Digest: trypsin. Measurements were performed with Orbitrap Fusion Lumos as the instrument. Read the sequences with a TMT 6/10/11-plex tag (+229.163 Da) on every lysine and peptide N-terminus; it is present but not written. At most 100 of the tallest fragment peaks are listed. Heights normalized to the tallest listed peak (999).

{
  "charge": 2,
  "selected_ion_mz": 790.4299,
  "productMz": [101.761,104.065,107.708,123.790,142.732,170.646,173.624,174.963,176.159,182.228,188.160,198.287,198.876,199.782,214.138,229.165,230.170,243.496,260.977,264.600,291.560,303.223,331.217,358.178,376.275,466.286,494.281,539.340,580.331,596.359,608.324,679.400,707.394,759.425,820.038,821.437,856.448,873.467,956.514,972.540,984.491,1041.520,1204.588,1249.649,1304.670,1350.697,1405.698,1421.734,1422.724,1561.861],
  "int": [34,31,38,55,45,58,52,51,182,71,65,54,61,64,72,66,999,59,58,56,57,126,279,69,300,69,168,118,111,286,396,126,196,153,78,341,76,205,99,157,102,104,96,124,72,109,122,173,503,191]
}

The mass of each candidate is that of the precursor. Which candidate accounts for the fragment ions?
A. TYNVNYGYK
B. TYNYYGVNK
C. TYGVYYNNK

The answer is A. Ion matches (b and y): 15 for A, 7 for B and 5 for C.

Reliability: 0.99
Peaks accounted for: 230.170 [tag ion] | 608.324 [b3] | 821.437 [b5] | 376.275 [y1] | 596.359 [y3] | 331.217 [b1] | 873.467 [y5] | 707.394 [b4] | 494.281 [b2] | 972.540 [y6] | 759.425 [y4] | 679.400 [a4] | 303.223 [a1] | 1249.649 [y8] | 539.340 [y2] | 580.331 [a3] | 1041.520 [b7] | 984.491 [b6] | 1204.588 [b8] | 856.448 [y5-NH3] | 466.286 [a2]